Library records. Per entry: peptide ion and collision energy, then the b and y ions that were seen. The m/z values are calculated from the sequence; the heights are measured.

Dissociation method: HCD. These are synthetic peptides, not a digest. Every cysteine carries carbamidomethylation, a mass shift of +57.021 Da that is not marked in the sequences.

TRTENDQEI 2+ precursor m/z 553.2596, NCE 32
717.316 (100) b6 | 845.375 (69) b7 | 974.417 (62) b8 | 132.102 (36) y1 | 359.162 (35) b6++ |
602.289 (29) b5 | 488.246 (19) b4 | 258.156 (11) b2 | 487.712 (10) b8++ | 359.204 (7) b3

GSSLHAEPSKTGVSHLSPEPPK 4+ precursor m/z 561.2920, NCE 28
341.218 (100) y3 | 633.330 (82) y18+++ | 634.650 (79) b19+++ | 654.346 (71) y6 | 738.365 (64) b15++ |
567.314 (60) y5 | 624.833 (55) y12++ | 520.951 (52) y15+++ | 682.315 (49) b7 | 559.285 (49) b17+++ |
492.579 (41) b15+++ | 553.273 (36) b6 | 530.274 (33) b16+++ | 147.113 (29) y1 | 838.424 (29) b17++ |
548.275 (29) b11++ | 700.036 (28) y20+++ | 767.430 (27) y7 | 587.644 (21) y17+++ | 866.400 (17) b9 |
244.166 (17) y2 | 284.160 (16) y5++ | 671.025 (16) y19+++ | 780.923 (16) y15++ | 574.309 (15) y11++ |
699.352 (14) b21+++ | 732.396 (14) y14++ | 496.264 (13) y9++ | 951.471 (12) b19++ | 145.061 (11) b2 |
994.495 (10) b10 | 669.836 (9) b14++ | 880.963 (8) y17++ | 452.748 (8) y8++

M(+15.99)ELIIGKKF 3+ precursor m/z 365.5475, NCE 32
479.298 (100) y4 | 294.181 (96) y2 | 592.382 (52) y5 | 390.169 (48) b3 | 277.085 (31) b2 |
296.694 (21) y5++ | 353.237 (15) y6++ | 166.086 (15) y1 | 422.276 (14) y3 | 240.152 (13) y4++ |
705.466 (7) y6 | 409.779 (5) y7++ | 503.253 (4) b4